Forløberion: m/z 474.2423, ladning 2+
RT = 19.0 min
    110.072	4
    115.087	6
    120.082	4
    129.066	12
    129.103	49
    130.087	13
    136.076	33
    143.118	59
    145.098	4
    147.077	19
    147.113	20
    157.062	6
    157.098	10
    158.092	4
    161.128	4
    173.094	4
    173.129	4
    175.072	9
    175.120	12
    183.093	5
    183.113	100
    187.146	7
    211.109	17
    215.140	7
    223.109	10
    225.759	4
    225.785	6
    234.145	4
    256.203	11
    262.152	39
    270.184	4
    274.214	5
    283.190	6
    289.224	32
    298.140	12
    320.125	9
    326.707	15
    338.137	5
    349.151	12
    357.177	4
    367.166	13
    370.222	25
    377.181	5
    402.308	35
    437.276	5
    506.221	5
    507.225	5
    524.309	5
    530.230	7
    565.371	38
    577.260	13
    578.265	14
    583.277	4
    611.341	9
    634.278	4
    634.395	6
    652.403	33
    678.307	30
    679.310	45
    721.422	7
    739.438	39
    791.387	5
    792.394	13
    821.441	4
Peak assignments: y1 +R = 175.120, y2 +S = 262.152, y3 +D = 377.181, y4 +E = 506.221, y5 +A = 577.260, y6 +T = 678.307, y7 +I = 791.387, b2 +GV = 157.098, b3 +I = 270.184, y1-17 = 158.092, a2 = 129.103
Best hit: GVITAEDSR (confidence 0.99)
Mass error: -2.0 ppm
Explained intensity: 18%
Backbone bonds with an ion: 7 of 8
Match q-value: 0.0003
Neutral mass: 946.470 Da
Stretches of unproven order: G1-V2

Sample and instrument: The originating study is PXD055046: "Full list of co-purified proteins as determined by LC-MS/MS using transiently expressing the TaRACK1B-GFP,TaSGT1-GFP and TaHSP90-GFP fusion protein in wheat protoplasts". The sample under study is from Triticum aestivum. GFP-tagged wheat proteins TaRACK1B, TaSGT1 and TaHSP90 were transiently expressed in wheat protoplasts and immunoprecipitated to identify their co-purifying interacting proteins by LC-MS/MS. Each run holds the pull-down of one bait protein. The sample: material: protoplasts; genotype: transient expression of TaSGT1-GFP; treatment: bait TaSGT1-GFP; time: 16 h after transfection; extract: immunoprecipitation eluate. Cleaved with trypsin. Acquired with HCD fragmentation.